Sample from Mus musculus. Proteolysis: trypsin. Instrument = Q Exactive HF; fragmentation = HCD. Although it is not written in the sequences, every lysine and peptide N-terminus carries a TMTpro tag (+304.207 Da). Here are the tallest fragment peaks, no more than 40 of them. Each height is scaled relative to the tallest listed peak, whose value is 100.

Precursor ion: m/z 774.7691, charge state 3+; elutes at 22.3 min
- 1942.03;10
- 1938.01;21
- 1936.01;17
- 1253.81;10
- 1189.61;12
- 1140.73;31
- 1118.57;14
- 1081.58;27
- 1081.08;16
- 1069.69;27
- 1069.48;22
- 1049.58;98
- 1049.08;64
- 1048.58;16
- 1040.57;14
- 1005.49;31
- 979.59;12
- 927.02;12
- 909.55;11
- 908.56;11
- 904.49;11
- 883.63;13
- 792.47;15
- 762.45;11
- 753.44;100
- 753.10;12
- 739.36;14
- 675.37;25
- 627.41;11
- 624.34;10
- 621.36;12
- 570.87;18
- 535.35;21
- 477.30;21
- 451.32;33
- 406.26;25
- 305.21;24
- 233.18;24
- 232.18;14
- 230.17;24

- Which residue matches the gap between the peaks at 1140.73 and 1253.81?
  A difference of 113.08 is observed; it matches leucine or isoleucine (L/I), residue mass 113.08.

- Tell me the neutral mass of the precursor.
  The neutral mass is 2321.285 Da, from (m/z − 1.00728) × 3.

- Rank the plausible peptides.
  TAM[Oxidation]DNSEIAGEKK (confident, 99%)

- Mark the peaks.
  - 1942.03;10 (unknown)
- 1938.01;21 (unknown)
- 1936.01;17 (unknown)
- 1253.81;10 (y6)
- 1189.61;12 (b9-CH4SO)
- 1140.73;31 (y5)
- 1118.57;14 (b8-CH4SO)
- 1081.58;27 (unknown)
- 1081.08;16 (unknown)
- 1069.69;27 (y4)
- 1069.48;22 (b7)
- 1049.58;98 (unknown)
- 1049.08;64 (unknown)
- 1048.58;16 (unknown)
- 1040.57;14 (unknown)
- 1005.49;31 (b7-CH4SO)
- 979.59;12 (unknown)
- 927.02;12 (unknown)
- 909.55;11 (unknown)
- 908.56;11 (unknown)
- 904.49;11 (unknown)
- 883.63;13 (y2)
- 792.47;15 (y9^2)
- 762.45;11 (unknown)
- 753.44;100 (precursor-CH4SO^3)
- 753.10;12 (unknown)
- 739.36;14 (b4)
- 675.37;25 (b4-CH4SO)
- 627.41;11 (y6^2)
- 624.34;10 (b3)
- 621.36;12 (unknown)
- 570.87;18 (y5^2)
- 535.35;21 (y4^2)
- 477.30;21 (b2)
- 451.32;33 (y1)
- 406.26;25 (b1)
- 305.21;24 (intact tag)
- 233.18;24 (unknown)
- 232.18;14 (unknown)
- 230.17;24 (unknown)

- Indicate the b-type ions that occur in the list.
  b1, b2, b3, b4 and b7.